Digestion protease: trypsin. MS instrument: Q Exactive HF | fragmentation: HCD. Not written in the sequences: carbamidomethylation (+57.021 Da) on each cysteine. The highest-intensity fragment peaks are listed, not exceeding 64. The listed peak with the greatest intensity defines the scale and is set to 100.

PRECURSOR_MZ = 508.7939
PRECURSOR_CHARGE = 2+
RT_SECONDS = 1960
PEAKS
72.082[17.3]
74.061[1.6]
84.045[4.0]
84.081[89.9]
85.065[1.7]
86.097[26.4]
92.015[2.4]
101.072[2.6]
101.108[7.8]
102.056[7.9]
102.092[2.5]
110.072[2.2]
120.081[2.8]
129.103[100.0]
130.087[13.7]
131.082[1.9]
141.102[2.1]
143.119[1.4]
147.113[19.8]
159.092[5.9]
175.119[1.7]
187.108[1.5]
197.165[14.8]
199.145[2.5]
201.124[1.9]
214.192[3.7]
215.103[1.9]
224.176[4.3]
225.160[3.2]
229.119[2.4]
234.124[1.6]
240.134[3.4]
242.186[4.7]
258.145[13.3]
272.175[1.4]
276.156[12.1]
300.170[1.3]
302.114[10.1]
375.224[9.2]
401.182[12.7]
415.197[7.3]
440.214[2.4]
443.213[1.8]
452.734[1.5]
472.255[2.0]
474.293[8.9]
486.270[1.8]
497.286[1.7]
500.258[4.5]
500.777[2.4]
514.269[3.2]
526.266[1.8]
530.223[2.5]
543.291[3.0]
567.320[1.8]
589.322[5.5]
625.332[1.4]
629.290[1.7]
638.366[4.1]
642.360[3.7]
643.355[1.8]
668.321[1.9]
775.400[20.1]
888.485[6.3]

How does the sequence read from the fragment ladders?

With a charge of 2+, the precursor at m/z 508.7939 amounts to 1015.573 Da as a neutral molecule.

The y series goes from the C-terminus, and its starting value is water plus a proton (19.018):
y1 147.113: +128.095 = K
y2 276.156: +129.043 = E
y3 375.224: +99.068 = V
y4 474.293: +99.069 = V
y5 589.322: +115.029 = D
y6 775.400: +186.078 = W
y7 888.485: +113.085 = L/I
Subtracting the last y ion from MH+: 128.10 = K

Series: b; read from: N-terminus; start: a proton (1.007):
b2 242.186: +241.179 = a gap that may be K + L/I (this step gives no order)
b4 543.291: +301.105 = a gap that may be D + W (this step gives no order)
b5 642.360: +99.069 = V
Going from the last b ion to the whole peptide (MH+ minus water): 356.21 = a gap (residues unknown)

matched_peptide = KIWDVVEK; calculated_mass = 1015.570 Da. The steps do not tell L from I, so the letters chosen there are not shown by the ladders.

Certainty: confident
Fragment assignments:
V immonium 72.082
E-H2O immonium 84.045
K-NH3 immonium 84.081
L/I immonium 86.097
a1+ 101.108
E immonium 102.056
y1-H2O+ 129.103
y1-NH3+ 130.087
y1+ 147.113
W immonium 159.092
a2+ 214.192
b2-H2O+ 224.176
b2-NH3+ 225.160
b2+ 242.186
y2-H2O+ 258.145
y2+ 276.156
y3+ 375.224
int WDV 401.182
int IWD 415.197
int DVVE 443.213
y4+ 474.293
int IWDV 514.269
b4-NH3+ 526.266
b4+ 543.291
y5+ 589.322
b5-NH3+ 625.332
b5+ 642.360
y6+ 775.400
y7+ 888.485